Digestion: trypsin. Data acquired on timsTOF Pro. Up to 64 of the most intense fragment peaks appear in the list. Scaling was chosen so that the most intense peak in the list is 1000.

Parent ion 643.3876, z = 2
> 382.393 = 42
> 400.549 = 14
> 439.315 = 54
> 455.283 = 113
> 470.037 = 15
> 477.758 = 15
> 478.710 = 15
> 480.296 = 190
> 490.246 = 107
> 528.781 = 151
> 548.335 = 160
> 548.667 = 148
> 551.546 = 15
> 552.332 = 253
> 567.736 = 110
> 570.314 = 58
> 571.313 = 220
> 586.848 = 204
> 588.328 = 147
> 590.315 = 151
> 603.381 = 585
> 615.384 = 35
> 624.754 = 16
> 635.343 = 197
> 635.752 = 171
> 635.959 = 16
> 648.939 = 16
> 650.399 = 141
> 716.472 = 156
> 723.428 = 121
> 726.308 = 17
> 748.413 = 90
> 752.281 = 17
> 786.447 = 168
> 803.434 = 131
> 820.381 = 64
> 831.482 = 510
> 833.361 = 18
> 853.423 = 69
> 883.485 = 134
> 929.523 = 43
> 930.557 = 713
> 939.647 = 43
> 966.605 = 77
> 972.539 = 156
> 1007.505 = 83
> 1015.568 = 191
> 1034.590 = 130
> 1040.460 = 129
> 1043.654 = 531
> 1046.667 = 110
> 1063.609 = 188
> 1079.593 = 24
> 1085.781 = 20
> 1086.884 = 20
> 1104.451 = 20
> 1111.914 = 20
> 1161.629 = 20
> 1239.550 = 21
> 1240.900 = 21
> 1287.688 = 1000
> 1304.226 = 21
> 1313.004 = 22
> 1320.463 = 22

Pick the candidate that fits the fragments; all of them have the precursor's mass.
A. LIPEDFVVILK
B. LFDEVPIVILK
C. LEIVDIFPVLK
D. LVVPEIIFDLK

C = LEIVDIFPVLK. Ion matches (b and y): 1 for A, 1 for B, 8 for C and 1 for D.

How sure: 99%
Marked peaks: 455.28: b4 | 570.31: b5 | 586.85: y10++ | 603.38: y5 | 716.47: y6 | 831.48: y7 | 930.56: y8 | 1043.65: y9